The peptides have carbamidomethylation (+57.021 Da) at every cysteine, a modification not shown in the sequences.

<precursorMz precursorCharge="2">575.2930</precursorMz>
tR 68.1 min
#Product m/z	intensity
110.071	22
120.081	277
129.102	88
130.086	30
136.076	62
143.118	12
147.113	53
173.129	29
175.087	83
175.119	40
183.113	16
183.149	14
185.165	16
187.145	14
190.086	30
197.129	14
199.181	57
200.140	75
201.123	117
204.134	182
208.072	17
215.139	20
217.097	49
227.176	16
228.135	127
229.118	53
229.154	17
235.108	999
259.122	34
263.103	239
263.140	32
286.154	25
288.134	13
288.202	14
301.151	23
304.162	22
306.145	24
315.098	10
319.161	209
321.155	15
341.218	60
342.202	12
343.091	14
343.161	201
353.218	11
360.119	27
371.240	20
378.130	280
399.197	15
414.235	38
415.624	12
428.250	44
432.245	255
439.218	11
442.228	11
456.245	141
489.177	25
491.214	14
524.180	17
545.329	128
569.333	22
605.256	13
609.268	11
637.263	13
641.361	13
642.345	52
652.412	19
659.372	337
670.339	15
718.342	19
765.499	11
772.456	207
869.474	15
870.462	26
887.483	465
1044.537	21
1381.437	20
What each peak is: 147.113 -> y1 +K; 204.134 -> y2 +G; 319.161 -> y3 +D; 432.245 -> y4 +L; 545.329 -> y5 +I; 659.372 -> y6 +N; 772.456 -> y7 +I; 887.483 -> y8 +D; 263.103 -> b2 +DF; 378.130 -> b3 +D; 491.214 -> b4 +I; 605.256 -> b5 +N; 718.342 -> b6 +I; 129.102 -> y1-H2O; 130.086 -> y1-NH3; 301.151 -> y3-H2O; 414.235 -> y4-H2O; 641.361 -> y6-H2O; 642.345 -> y6-NH3; 869.474 -> y8-H2O; 870.462 -> y8-NH3; 360.119 -> b3-H2O; 235.108 -> a2; 199.181 -> internal IL-CO; 200.140 -> internal IN-CO; 201.123 -> internal DI-CO; 227.176 -> internal IL; 228.135 -> internal IN; 229.118 -> internal DI; 341.218 -> internal INI; 342.202 -> internal ILD; 343.161 -> internal DIN; 456.245 -> internal DINI; 120.081 -> immonium F
Shortlist:
1) DFDINILDGK [99%]
Intensity explained: 84%; Bonds covered: 8 of 9; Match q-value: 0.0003; Neutral mass: 1148.571 Da

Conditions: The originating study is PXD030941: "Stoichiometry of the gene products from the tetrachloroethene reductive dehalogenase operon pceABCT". The protease here was trypsin. Instrument of acquisition: Orbitrap Exploris 480.